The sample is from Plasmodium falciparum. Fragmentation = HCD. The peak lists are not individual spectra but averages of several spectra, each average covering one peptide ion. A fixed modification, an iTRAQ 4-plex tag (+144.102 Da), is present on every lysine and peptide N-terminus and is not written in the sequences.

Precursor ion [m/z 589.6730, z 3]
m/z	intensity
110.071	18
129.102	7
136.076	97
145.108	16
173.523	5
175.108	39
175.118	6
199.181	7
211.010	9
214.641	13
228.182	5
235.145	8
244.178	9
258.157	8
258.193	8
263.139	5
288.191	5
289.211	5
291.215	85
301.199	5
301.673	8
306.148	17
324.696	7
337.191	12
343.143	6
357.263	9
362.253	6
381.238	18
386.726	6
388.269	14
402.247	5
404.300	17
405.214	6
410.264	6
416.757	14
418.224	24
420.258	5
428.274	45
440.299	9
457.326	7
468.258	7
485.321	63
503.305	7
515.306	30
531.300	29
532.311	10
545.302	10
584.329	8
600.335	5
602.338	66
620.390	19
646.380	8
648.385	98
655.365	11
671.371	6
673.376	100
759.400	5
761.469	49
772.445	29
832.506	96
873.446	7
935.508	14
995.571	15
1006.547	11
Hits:
1) VIQYLAYVASSHK (secure)
PTMs: only the fixed ones
Matched intensity: 75%
Cleavages seen: 12 of 12
Identified fragments:
y1+	291.215
y2+	428.274
y2++	214.641
y3+	515.306
y3++	258.157
y4+	602.338
y4++	301.673
y5+	673.376
y5++	337.191
y6+	772.445
y6++	386.726
y7+	935.508
y7++	468.258
y8+	1006.547
b1+	244.178
b2+	357.263
b3+	485.321
b4+	648.385
b5+	761.469
b6+	832.506
b7+	995.571
y2-H2O+	410.264
y4-H2O+	584.329
y5-H2O+	655.365
a3+	457.326
a4+	620.390
int. YV-CO	235.145
int. YV	263.139
int. IQY	405.214
imm. H	110.071
imm. Y	136.076
whole tag	145.108